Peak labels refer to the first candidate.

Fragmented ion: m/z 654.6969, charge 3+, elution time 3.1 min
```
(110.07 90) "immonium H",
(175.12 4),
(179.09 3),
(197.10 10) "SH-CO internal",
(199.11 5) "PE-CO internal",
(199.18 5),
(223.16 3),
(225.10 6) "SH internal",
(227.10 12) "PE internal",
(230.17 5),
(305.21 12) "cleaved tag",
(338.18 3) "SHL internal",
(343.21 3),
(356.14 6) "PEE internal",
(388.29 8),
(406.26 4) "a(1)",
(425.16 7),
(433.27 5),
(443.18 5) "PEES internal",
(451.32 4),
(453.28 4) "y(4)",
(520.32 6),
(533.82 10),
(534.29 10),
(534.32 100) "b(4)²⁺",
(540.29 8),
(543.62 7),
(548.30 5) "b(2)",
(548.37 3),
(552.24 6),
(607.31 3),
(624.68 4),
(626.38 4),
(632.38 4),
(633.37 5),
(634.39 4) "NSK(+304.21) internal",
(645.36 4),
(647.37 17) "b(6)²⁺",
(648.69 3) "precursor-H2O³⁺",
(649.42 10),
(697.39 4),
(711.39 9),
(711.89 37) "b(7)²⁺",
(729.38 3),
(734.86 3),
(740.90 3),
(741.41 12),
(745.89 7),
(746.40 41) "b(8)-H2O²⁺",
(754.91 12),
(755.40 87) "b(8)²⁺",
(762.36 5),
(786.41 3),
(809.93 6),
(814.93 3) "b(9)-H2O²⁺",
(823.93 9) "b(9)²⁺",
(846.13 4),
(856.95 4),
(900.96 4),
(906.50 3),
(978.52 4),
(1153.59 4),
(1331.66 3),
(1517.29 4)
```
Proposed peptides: {"(+304.21)-ENSK(+304.21)PEESHLLA": "90%"}
Modified residues: a TMTpro tag on the N-terminus and a TMTpro tag on K4
Formula: C73[13C]14H142N18[15N]4O28
Theoretical neutral mass: 1961.0715 Da
Error: -1.3 ppm
Taxon: Homo sapiens
Precursor neutral mass: 1961.069 Da
Termini: one end was not made by the enzyme

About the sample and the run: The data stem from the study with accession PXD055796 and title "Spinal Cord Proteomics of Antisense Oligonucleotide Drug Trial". Sample from Homo sapiens. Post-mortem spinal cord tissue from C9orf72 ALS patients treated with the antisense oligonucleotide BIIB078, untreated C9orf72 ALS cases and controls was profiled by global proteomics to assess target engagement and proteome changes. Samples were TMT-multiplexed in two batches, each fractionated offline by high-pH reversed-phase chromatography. The sample: run type: fraction series; material: spinal cord tissue; extract: high-pH reversed-phase peptide fraction; fraction: 56. Digestion enzyme: trypsin. How were the spectra acquired? On Orbitrap Astral, using HCD.